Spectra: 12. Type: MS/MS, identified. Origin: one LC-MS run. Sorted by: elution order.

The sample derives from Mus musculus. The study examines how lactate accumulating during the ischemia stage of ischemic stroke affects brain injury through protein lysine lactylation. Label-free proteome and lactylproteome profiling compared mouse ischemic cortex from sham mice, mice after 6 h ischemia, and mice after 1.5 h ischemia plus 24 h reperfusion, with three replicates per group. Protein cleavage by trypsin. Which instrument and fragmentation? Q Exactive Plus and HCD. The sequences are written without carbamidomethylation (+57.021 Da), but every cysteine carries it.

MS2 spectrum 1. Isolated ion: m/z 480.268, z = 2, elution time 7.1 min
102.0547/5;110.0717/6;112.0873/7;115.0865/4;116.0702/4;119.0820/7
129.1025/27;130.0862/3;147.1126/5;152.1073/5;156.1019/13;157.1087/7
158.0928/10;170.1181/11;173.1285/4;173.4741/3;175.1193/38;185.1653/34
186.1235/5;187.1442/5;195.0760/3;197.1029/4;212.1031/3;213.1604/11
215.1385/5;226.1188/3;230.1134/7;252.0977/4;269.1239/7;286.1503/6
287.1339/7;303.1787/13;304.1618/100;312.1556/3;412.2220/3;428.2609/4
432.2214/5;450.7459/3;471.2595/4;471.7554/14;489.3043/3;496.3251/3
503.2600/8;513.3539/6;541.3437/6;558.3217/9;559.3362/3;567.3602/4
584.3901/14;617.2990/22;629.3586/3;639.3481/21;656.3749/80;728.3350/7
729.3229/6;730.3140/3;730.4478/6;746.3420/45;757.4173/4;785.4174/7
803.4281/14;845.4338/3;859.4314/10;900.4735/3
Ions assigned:
| m/z | ion |
|---|---|
| 102.0547 | imm. E |
| 112.0873 | imm. R-NH3 |
| 157.1087 | y1-H2O |
| 158.0928 | y1-NH3 |
| 175.1193 | y1 |
| 197.1029 | b2-NH3 |
| 286.1503 | y2-H2O |
| 287.1339 | y2-NH3 |
| 304.1618 | y2 |
| 428.2609 | b3 |
| 471.2595 | p-H2O^2+ |
| 471.7554 | p-NH3^2+ |
| 513.3539 | a4 |
| 541.3437 | b4 |
| 639.3481 | b5-NH3 |
| 656.3749 | b5 |
| 757.4173 | a6 |
| 785.4174 | b6 |
| 803.4281 | y6 |
Peptide matches:
1. RGK(+86.04)LDER (0.90)
From protein: Spectrin beta chain, non-erythrocytic 1 (Sptbn1, Q62261); Location: 1691-1697

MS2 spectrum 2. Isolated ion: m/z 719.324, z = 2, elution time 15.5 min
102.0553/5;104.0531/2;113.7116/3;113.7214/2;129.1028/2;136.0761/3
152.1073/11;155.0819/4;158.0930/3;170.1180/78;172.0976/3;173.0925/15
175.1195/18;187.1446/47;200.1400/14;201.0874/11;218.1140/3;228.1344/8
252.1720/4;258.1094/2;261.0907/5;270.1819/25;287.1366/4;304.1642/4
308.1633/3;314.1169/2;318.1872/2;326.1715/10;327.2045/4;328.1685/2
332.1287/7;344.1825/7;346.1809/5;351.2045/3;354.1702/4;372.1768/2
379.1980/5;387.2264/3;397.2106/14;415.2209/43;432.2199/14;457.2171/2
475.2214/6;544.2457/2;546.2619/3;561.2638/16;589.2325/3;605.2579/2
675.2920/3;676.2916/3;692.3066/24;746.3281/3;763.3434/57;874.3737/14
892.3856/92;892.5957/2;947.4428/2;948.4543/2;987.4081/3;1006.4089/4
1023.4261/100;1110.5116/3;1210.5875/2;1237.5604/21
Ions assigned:
| m/z | ion |
|---|---|
| 102.0553 | imm. E |
| 104.0531 | imm. M |
| 158.0930 | y1-NH3 |
| 173.0925 | a2 |
| 175.1195 | y1 |
| 201.0874 | b2 |
| 258.1094 | int(EQ) |
| 261.0907 | int(ME) |
| 287.1366 | y2-NH3 |
| 304.1642 | y2 |
| 314.1169 | int(MEA-H2O) |
| 318.1872 | int(K(+86.04)M-CO) |
| 326.1715 | int(EK(+86.04)-H2O) |
| 332.1287 | int(MEA) |
| 344.1825 | int(EK(+86.04)) |
| 346.1809 | int(K(+86.04)M) |
| 387.2264 | a3 |
| 397.2106 | b3-H2O |
| 415.2209 | b3 |
| 432.2199 | y3 |
| 475.2214 | int(EK(+86.04)M) |
| 544.2457 | y4-NH3 |
| 546.2619 | b4 |
| 561.2638 | y4 |
| 692.3066 | y5 |
| 763.3434 | y6 |
| 874.3737 | y7-H2O |
| 892.3856 | y7 |
| 1023.4261 | y8 |
| 1237.5604 | y9 |
Peptide matches:
1. AEK(+86.04)MEAMEQER (0.90)
From protein: Rabphilin-3A (Rph3a, P47708); Location: 61-71

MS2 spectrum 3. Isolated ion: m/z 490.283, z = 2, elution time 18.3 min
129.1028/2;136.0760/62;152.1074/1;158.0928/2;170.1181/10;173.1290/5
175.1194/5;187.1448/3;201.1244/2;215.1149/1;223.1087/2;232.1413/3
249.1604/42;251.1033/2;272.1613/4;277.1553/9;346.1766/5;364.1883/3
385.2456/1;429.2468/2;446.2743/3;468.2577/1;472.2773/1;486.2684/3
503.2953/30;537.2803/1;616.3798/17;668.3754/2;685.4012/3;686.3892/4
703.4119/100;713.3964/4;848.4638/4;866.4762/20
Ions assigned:
| m/z | ion |
|---|---|
| 136.0760 | imm. Y |
| 158.0928 | y1-NH3 |
| 173.1290 | int(SL-CO) |
| 175.1194 | y1 |
| 201.1244 | int(SL) |
| 215.1149 | y2-NH3 |
| 223.1087 | int(YS-CO) |
| 232.1413 | y2 |
| 249.1604 | a2 |
| 251.1033 | int(YS) |
| 272.1613 | int(GK(+86.04)) |
| 277.1553 | b2 |
| 346.1766 | b3-H2O |
| 364.1883 | b3 |
| 385.2456 | int(LGK(+86.04)) |
| 429.2468 | y3-NH3 |
| 446.2743 | y3 |
| 472.2773 | int(SLGK(+86.04)) |
| 486.2684 | y4-NH3 |
| 503.2953 | y4 |
| 616.3798 | y5 |
| 685.4012 | y6-H2O |
| 686.3892 | y6-NH3 |
| 703.4119 | y6 |
| 848.4638 | y7-H2O |
| 866.4762 | y7 |
Peptide matches:
1. LYSLGK(+86.04)GR (0.90)
From protein: 2',3'-cyclic-nucleotide 3'-phosphodiesterase (Cnp, P16330); Location: 371-378

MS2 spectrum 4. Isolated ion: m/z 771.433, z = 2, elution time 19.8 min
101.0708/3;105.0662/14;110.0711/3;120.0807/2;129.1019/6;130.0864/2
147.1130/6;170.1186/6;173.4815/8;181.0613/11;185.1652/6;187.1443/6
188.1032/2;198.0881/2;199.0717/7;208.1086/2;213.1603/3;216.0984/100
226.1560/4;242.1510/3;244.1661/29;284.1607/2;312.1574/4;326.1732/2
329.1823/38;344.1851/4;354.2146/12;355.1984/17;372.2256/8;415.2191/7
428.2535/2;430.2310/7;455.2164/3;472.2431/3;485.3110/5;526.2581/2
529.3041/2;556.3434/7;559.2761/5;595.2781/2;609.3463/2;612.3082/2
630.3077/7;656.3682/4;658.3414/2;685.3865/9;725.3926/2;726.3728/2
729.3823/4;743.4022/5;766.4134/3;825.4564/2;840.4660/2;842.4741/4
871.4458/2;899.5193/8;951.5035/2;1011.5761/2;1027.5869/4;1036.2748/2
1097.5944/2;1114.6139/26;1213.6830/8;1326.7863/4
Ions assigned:
| m/z | ion |
|---|---|
| 101.0708 | imm. Q |
| 129.1019 | y1-H2O |
| 130.0864 | y1-NH3 |
| 147.1130 | y1 |
| 185.1652 | int(LV-CO) |
| 188.1032 | a2 |
| 198.0881 | b2-H2O |
| 199.0717 | b2-NH3 |
| 213.1603 | int(LV) |
| 216.0984 | b2 |
| 226.1560 | y2-H2O |
| 242.1510 | int(QL) |
| 244.1661 | y2 |
| 312.1574 | b3-NH3 |
| 326.1732 | int(K(+86.04)E-H2O) |
| 329.1823 | b3 |
| 344.1851 | int(K(+86.04)E) |
| 354.2146 | y3-H2O |
| 355.1984 | y3-NH3 |
| 372.2256 | y3 |
| 415.2191 | int(K(+86.04)EA) |
| 428.2535 | b4 |
| 430.2310 | int(SQK(+86.04)) |
| 472.2431 | int(QK(+86.04)E) |
| 485.3110 | y4 |
| 556.3434 | y5 |
| 559.2761 | int(SQK(+86.04)E) |
| 685.3865 | y6 |
| 899.5193 | y7 |
| 1027.5869 | y8 |
| 1097.5944 | y9-NH3 |
| 1114.6139 | y9 |
| 1213.6830 | y10 |
| 1326.7863 | y11 |
Peptide matches:
1. SQLVSQK(+86.04)EAIQPK (0.90)
From protein: Unconventional myosin-Va (Myo5a, Q99104); Location: 1271-1283

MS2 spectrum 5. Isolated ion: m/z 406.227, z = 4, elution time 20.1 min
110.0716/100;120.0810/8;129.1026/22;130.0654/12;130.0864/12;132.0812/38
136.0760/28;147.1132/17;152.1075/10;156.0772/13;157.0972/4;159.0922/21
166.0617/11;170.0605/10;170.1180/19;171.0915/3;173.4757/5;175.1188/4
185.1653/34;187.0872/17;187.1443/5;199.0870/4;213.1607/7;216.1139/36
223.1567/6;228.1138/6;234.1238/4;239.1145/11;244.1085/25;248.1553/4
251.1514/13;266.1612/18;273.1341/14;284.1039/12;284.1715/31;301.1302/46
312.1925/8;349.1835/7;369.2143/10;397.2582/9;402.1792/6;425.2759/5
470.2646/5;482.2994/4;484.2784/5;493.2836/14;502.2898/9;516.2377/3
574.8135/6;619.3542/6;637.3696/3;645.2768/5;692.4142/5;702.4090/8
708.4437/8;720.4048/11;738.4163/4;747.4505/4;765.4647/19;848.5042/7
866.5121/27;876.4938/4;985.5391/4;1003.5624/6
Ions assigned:
| m/z | ion |
|---|---|
| 110.0716 | imm. H |
| 129.1026 | y1-H2O |
| 130.0864 | y1-NH3 |
| 136.0760 | imm. Y |
| 147.1132 | y1 |
| 157.0972 | int(VG) |
| 159.0922 | imm. W |
| 185.1653 | a2 |
| 213.1607 | b2 |
| 216.1139 | int(GW-CO) |
| 223.1567 | int(LH-CO) |
| 239.1145 | int(HT) |
| 244.1085 | int(GW) |
| 251.1514 | int(LH) |
| 266.1612 | y2-H2O |
| 273.1341 | int(YH-CO) |
| 284.1715 | y2 |
| 301.1302 | int(YH) |
| 312.1925 | int(PK(+86.04)) |
| 369.2143 | int(GPK(+86.04)) |
| 397.2582 | y3 |
| 402.1792 | int(YHT) |
| 425.2759 | int(PK(+86.04)L) |
| 470.2646 | int(TGPK(+86.04)) |
| 482.2994 | int(GPK(+86.04)L) |
| 493.2836 | y8-H2O^2+ |
| 502.2898 | y8^2+ |
| 574.8135 | y9-H2O^2+ |
| 708.4437 | y5 |
| 765.4647 | y6 |
| 848.5042 | y7-H2O |
| 866.5121 | y7 |
Peptide matches:
1. IVGWYHTGPK(+86.04)LHK (0.90)
From protein: 26S proteasome non-ATPase regulatory subunit 7 (Psmd7, P26516); Location: 91-103

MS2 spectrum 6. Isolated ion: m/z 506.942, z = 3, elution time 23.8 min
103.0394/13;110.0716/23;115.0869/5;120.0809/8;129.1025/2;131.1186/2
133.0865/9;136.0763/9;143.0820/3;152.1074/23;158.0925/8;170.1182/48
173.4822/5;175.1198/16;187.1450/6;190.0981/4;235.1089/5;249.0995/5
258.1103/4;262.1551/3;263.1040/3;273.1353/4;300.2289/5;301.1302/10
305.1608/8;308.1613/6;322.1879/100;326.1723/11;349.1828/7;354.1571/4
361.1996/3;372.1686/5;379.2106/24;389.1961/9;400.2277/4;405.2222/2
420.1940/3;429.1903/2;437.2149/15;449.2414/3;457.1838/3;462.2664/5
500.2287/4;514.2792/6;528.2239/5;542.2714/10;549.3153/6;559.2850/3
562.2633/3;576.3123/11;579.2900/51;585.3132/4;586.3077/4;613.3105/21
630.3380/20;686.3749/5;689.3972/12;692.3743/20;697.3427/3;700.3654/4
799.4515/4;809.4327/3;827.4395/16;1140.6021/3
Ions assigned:
| m/z | ion |
|---|---|
| 110.0716 | imm. H |
| 115.0869 | int(AA-CO) |
| 120.0809 | imm. F |
| 136.0763 | imm. Y |
| 143.0820 | int(AA) |
| 158.0925 | y1-NH3 |
| 175.1198 | y1 |
| 235.1089 | int(YA) |
| 258.1103 | int(AAD) |
| 263.1040 | int(DF) |
| 273.1353 | int(HY-CO) |
| 301.1302 | int(HY) |
| 305.1608 | y2-NH3 |
| 322.1879 | y2 |
| 361.1996 | b3-H2O |
| 372.1686 | int(HYA) |
| 379.2106 | b3 |
| 405.2222 | b6-H2O^2+ |
| 420.1940 | y3-NH3 |
| 429.1903 | int(QHY) |
| 437.2149 | y3 |
| 449.2414 | int(YAK(+86.04)) |
| 500.2287 | int(QHYA) |
| 514.2792 | a4 |
| 542.2714 | b4 |
| 562.2633 | y5-NH3 |
| 579.2900 | y5 |
| 585.3132 | a5 |
| 613.3105 | b5 |
| 630.3380 | y10-H2O^2+ |
| 692.3743 | y6 |
| 799.4515 | a6 |
| 809.4327 | b6-H2O |
| 827.4395 | b6 |
| 1140.6021 | y9 |
Peptide matches:
1. LQHYAK(+86.04)IAADFR (0.90)
From protein: Heat shock protein 105 kDa (Hsph1, Q61699); Location: 724-735

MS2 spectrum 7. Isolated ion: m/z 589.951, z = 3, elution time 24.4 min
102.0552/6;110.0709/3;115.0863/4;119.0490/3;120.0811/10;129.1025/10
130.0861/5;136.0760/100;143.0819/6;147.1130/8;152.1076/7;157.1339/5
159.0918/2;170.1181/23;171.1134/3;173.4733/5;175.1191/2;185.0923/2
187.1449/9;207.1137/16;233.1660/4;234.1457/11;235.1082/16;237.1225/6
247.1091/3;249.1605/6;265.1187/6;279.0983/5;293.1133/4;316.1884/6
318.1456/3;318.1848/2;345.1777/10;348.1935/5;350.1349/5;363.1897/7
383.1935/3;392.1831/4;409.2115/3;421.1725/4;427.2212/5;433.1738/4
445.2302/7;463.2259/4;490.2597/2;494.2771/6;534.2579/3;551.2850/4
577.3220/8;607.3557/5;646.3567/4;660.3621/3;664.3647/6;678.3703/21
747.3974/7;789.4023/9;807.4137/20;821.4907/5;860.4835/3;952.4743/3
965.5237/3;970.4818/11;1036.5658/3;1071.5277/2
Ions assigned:
| m/z | ion |
|---|---|
| 102.0552 | imm. E |
| 129.1025 | y1-H2O |
| 130.0861 | y1-NH3 |
| 136.0760 | imm. Y |
| 147.1130 | y1 |
| 207.1137 | a2 |
| 234.1457 | y2 |
| 235.1082 | b2 |
| 237.1225 | int(TY-CO) |
| 247.1091 | int(TY-H2O) |
| 265.1187 | int(TY) |
| 279.0983 | int(YD) |
| 293.1133 | int(YE) |
| 316.1884 | int(TK(+86.04)) |
| 345.1777 | y3-H2O |
| 348.1935 | b3 |
| 350.1349 | int(YDA) |
| 363.1897 | y3 |
| 392.1831 | int(LYD) |
| 427.2212 | int(ETK(+86.04)-H2O) |
| 445.2302 | int(ETK(+86.04)) |
| 577.3220 | y4 |
| 660.3621 | y5-H2O |
| 678.3703 | y5 |
| 789.4023 | y6-H2O |
| 807.4137 | y6 |
| 952.4743 | y7-H2O |
| 970.4818 | y7 |
| 1071.5277 | y8 |
Peptide matches:
1. YALYDATYETK(+86.04)ESK (0.90)

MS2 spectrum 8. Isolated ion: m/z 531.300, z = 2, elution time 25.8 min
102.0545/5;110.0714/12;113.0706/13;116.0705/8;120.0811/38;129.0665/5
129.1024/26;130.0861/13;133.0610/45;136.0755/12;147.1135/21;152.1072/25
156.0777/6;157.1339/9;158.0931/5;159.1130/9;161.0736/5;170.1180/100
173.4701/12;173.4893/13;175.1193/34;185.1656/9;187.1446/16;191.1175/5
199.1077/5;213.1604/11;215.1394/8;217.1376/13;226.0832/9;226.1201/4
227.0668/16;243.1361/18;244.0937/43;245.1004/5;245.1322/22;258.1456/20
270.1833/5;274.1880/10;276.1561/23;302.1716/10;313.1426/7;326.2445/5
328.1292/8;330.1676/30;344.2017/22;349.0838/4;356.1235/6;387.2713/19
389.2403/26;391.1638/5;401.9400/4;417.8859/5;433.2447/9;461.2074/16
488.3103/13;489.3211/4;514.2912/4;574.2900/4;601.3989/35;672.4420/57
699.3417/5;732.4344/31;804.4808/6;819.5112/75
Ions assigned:
| m/z | ion |
|---|---|
| 102.0545 | imm. E |
| 129.1024 | y1-H2O |
| 130.0861 | y1-NH3 |
| 147.1135 | y1 |
| 258.1456 | y2-H2O |
| 276.1561 | y2 |
| 302.1716 | a2 |
| 313.1426 | b2-NH3 |
| 326.2445 | int(LVI) |
| 330.1676 | b2 |
| 344.2017 | int(MLV) |
| 389.2403 | y3 |
| 461.2074 | b3 |
| 488.3103 | y4 |
| 574.2900 | b4 |
| 601.3989 | y5 |
| 732.4344 | y6 |
Peptide matches:
1. DK(+86.04)MLVIEK (0.90)
From protein: T-complex protein 1 subunit epsilon (Cct5, P80316); Location: 369-376

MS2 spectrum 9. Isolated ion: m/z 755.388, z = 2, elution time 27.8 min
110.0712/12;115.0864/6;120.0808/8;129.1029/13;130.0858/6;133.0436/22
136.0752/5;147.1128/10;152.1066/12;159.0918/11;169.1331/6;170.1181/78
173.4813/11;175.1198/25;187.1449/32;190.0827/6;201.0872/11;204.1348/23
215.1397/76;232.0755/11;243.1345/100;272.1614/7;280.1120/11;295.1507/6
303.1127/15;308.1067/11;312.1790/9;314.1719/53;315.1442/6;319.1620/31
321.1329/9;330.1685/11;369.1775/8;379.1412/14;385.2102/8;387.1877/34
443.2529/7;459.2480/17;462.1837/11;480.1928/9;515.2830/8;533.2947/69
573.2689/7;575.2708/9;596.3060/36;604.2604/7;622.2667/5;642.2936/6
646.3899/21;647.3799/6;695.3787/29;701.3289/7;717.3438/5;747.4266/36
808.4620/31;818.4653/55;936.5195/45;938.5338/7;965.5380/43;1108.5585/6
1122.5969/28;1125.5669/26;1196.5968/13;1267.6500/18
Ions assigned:
| m/z | ion |
|---|---|
| 120.0808 | imm. F |
| 129.1029 | y1-H2O |
| 130.0858 | y1-NH3 |
| 133.0436 | imm. C(cam) |
| 147.1128 | y1 |
| 201.0872 | int(EA) |
| 204.1348 | y2 |
| 215.1397 | a2 |
| 232.0755 | int(AC) |
| 243.1345 | b2 |
| 280.1120 | int(CF-CO) |
| 303.1127 | int(AAC) |
| 308.1067 | int(CF) |
| 314.1719 | b3 |
| 319.1620 | y3 |
| 330.1685 | int(K(+86.04)D) |
| 385.2102 | b4 |
| 387.1877 | int(K(+86.04)DG) |
| 443.2529 | int(IK(+86.04)D) |
| 480.1928 | int(CFAT) |
| 515.2830 | y4-H2O |
| 533.2947 | y4 |
| 596.3060 | b10^2+ |
| 747.4266 | y6 |
| 818.4653 | y7 |
| 965.5380 | y8 |
| 1125.5669 | y9 |
| 1196.5968 | y10 |
| 1267.6500 | y11 |
Peptide matches:
1. IEAACFATIK(+86.04)DGK (0.90)
From protein: Isocitrate dehydrogenase [NAD] subunit alpha, mitochondrial (Idh3a, Q9D6R2); Location: 327-339

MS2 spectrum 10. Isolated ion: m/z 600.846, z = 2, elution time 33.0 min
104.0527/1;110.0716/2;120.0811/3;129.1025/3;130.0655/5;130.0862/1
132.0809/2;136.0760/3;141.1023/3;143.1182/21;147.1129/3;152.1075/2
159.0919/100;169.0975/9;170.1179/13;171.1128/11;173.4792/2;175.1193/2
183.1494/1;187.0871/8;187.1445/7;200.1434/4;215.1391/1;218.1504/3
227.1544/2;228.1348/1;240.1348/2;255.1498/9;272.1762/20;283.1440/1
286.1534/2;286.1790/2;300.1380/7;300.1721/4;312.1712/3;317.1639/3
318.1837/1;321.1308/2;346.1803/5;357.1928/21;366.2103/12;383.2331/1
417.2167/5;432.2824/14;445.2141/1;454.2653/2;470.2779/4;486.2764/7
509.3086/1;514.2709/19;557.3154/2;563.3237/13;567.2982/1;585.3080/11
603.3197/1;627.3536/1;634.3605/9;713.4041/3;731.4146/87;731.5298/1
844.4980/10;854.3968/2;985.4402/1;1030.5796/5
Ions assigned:
| m/z | ion |
|---|---|
| 104.0527 | imm. M |
| 129.1025 | y1-H2O |
| 130.0862 | y1-NH3 |
| 141.1023 | int(PA-CO) |
| 143.1182 | a2 |
| 147.1129 | y1 |
| 159.0919 | imm. W |
| 169.0975 | int(PA) |
| 171.1128 | b2 |
| 218.1504 | y2 |
| 272.1762 | int(WL-CO) |
| 286.1534 | int(VW) |
| 286.1790 | int(K(+86.04)A) |
| 300.1380 | int(PAM) |
| 300.1721 | int(WL) |
| 318.1837 | int(MK(+86.04)-CO) |
| 346.1803 | int(MK(+86.04)) |
| 357.1928 | b3 |
| 366.2103 | y6^2+ |
| 417.2167 | int(AMK(+86.04)) |
| 432.2824 | y3 |
| 470.2779 | b4 |
| 514.2709 | int(PAMK(+86.04)) |
| 563.3237 | y4 |
| 585.3080 | int(PAMK(+86.04)A) |
| 634.3605 | y5 |
| 731.4146 | y6 |
| 844.4980 | y7 |
| 1030.5796 | y8 |
Peptide matches:
1. AVWLPAMK(+86.04)AK (0.90)
From protein: AP-1 complex subunit beta-1 (Ap1b1, O35643); Location: 718-727

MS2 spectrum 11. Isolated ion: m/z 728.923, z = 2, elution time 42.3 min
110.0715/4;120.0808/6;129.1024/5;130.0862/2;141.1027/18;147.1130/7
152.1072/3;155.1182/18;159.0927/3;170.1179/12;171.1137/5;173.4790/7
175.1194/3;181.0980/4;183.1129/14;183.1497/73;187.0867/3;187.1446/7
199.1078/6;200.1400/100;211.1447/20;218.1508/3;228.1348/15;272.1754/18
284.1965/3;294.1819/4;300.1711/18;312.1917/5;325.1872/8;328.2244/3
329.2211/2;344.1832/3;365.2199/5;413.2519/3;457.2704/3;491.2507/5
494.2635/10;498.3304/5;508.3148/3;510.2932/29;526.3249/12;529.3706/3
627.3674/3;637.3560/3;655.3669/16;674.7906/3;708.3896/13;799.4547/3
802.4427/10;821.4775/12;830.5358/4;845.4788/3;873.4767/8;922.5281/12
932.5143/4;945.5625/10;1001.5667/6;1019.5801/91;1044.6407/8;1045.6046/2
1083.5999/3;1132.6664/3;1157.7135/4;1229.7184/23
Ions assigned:
| m/z | ion |
|---|---|
| 120.0808 | imm. F |
| 129.1024 | y1-H2O |
| 130.0862 | y1-NH3 |
| 147.1130 | y1 |
| 171.1137 | int(PT-CO) |
| 181.0980 | int(PT-H2O) |
| 183.1497 | int(IP-CO) |
| 199.1078 | int(PT) |
| 200.1400 | a2 |
| 211.1447 | int(IP) |
| 218.1508 | y2 |
| 228.1348 | b2 |
| 294.1819 | int(IPT-H2O) |
| 312.1917 | int(IPT) |
| 325.1872 | b3 |
| 328.2244 | int(LK(+86.04)) |
| 344.1832 | int(K(+86.04)E) |
| 365.2199 | y3 |
| 457.2704 | int(LK(+86.04)E) |
| 491.2507 | int(K(+86.04)EF) |
| 494.2635 | y4 |
| 510.2932 | y8^2+ |
| 526.3249 | int(PTLK(+86.04)) |
| 655.3669 | int(PTLK(+86.04)E) |
| 708.3896 | y5 |
| 821.4775 | y6 |
| 922.5281 | y7 |
| 1001.5667 | y8-H2O |
| 1019.5801 | y8 |
| 1132.6664 | y9 |
| 1229.7184 | y10 |
Peptide matches:
1. NIPIPTLK(+86.04)EFAK (0.90)
From protein: Tropomodulin-2 (Tmod2, Q9JKK7); Location: 209-220

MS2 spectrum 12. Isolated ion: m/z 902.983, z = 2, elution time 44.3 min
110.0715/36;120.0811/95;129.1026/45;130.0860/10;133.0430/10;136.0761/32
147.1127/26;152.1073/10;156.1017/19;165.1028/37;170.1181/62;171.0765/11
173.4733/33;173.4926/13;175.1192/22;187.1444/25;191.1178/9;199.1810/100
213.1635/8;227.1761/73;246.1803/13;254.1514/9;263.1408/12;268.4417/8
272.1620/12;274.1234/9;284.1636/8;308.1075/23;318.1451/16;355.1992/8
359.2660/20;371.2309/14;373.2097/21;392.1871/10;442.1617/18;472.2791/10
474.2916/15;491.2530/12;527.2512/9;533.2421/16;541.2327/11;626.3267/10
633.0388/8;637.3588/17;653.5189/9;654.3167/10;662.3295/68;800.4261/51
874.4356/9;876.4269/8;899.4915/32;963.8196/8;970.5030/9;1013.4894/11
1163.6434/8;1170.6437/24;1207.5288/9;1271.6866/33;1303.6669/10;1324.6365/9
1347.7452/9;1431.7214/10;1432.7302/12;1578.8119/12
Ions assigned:
| m/z | ion |
|---|---|
| 120.0811 | imm. F |
| 129.1026 | y1-H2O |
| 130.0860 | y1-NH3 |
| 133.0430 | imm. C(cam) |
| 136.0761 | imm. Y |
| 147.1127 | y1 |
| 199.1810 | a2 |
| 227.1761 | b2 |
| 246.1803 | y2 |
| 263.1408 | int(VY) |
| 272.1620 | int(GK(+86.04)) |
| 308.1075 | int(FC) |
| 355.1992 | int(TGK(+86.04)-H2O) |
| 359.2660 | y3 |
| 371.2309 | int(GK(+86.04)V) |
| 373.2097 | int(TGK(+86.04)) |
| 442.1617 | int(YYD) |
| 472.2791 | int(TGK(+86.04)V) |
| 474.2916 | y4 |
| 491.2530 | int(YDLV) |
| 533.2421 | int(CTGK(+86.04)) |
| 541.2327 | int(VYYD) |
| 637.3588 | y5 |
| 800.4261 | y6 |
| 899.4915 | y7 |
| 1170.6437 | y9 |
| 1271.6866 | y10 |
| 1431.7214 | y11 |
| 1432.7302 | y11 M+1 |
| 1578.8119 | y12 |
Peptide matches:
1. LIFCTGK(+86.04)VYYDLVK (0.90)
From protein: 2-oxoglutarate dehydrogenase-like, mitochondrial (Ogdhl, E9Q7L0); Location: 906-919